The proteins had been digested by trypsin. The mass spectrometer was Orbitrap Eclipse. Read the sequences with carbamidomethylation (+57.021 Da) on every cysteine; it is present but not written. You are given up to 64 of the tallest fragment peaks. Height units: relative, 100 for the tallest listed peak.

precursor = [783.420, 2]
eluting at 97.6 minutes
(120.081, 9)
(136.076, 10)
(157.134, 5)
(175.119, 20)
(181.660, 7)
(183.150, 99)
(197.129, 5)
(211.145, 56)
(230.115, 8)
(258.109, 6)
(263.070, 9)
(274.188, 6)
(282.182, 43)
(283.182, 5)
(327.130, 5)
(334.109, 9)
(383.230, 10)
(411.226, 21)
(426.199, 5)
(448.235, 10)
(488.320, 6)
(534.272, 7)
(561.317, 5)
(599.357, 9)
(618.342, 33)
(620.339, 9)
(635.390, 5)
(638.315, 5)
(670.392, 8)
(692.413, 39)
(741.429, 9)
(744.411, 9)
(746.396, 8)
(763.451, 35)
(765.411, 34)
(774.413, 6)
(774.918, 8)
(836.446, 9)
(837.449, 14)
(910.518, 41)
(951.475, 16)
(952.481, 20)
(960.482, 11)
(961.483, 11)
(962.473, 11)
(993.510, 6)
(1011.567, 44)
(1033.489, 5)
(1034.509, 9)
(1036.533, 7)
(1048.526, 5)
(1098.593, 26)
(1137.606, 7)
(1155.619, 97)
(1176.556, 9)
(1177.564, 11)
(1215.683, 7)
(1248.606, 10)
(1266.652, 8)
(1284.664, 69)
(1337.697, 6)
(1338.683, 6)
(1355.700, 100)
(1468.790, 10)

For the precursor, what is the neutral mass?
The m/z less the proton mass (1.00728), all multiplied by 2, is 1564.825 Da.

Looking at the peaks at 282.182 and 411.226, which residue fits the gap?
The step is 129.044; glutamate (E) has residue mass 129.043 and matches it.

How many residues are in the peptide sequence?
15 residues.

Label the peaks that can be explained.
175.119 y1 +R, 274.188 y2 +V, 488.320 y4 +TI, 635.390 y5 +F, 692.413 y6 +G, 763.451 y7 +A, 910.518 y8 +F, 1011.567 y9 +T, 1098.593 y10 +S, 1155.619 y11 +G, 1284.664 y12 +E, 1355.700 y13 +A, 1468.790 y14 +L, 211.145 b2 +PL, 282.182 b3 +A, 411.226 b4 +E, 1137.606 y11-H2O, 1266.652 y12-H2O, 1337.697 y13-H2O, 1338.683 y13-NH3, 638.315 b7-H2O, 183.150 a2, 383.230 a4, 774.413 parent-H2O^2, 258.109 int(AEG), 120.081 Imm-F, 774.918 parent-H2O^2 iso1

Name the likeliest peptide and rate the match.
PLAEGSTFAGFTIVR (confident)
Likely co-fragmented peptide: VDYRPITDSEAM(+15.99)DAFGLLCR/3 at m/z 782.37, with 448.235 y3, 534.272 b4, 561.317 y4, 618.342 y5, 744.411 b6, 765.411 y6, 836.446 y7, 951.475 y8, 960.482 b8, 1176.556 b10